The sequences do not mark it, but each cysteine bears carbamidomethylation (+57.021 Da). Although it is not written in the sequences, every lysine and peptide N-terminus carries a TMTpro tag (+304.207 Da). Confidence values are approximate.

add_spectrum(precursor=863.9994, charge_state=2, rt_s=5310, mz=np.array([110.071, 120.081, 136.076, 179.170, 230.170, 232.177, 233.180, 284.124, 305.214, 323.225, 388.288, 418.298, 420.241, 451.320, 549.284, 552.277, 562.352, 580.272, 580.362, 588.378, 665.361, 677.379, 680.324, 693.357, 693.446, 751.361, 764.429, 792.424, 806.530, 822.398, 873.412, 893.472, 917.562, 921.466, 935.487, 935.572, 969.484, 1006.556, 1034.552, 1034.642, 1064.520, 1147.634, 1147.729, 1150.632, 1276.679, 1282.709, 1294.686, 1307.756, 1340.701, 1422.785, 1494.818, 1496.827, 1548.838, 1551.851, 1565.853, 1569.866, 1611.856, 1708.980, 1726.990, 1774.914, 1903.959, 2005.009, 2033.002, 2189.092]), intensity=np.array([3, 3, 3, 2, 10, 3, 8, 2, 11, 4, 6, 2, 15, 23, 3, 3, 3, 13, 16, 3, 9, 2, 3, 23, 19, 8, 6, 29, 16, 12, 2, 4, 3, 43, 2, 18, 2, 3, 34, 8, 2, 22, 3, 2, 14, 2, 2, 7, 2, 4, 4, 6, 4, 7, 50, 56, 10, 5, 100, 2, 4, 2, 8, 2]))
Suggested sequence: DCLVELLEK
Confidence in the match: near certain
Monoisotopic mass: 1725.9832 Da
Intensity explained: 63%
Fragment ions:
451.320	y1
580.362	y2
693.446	y3
806.530	y4
935.572	y5
1034.642	y6
1147.729	y7
1307.756	y8
420.241	b1
580.272	b2
693.357	b3
792.424	b4
921.466	b5
1034.552	b6
1147.634	b7
1276.679	b8
562.352	y2-18
917.562	y5-18
552.277	a2
665.361	a3
764.429	a4
893.472	a5
1006.556	a6
1726.990	p
305.214	cleaved tag

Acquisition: Origin (species): Rattus norvegicus. Experimental condition: material: hippocampus; time: aged (70 weeks old at start); tmt mix: ethanol gavage and water gavage rats; fraction: 2. The sample was digested using trypsin. Instrument = Q Exactive HF.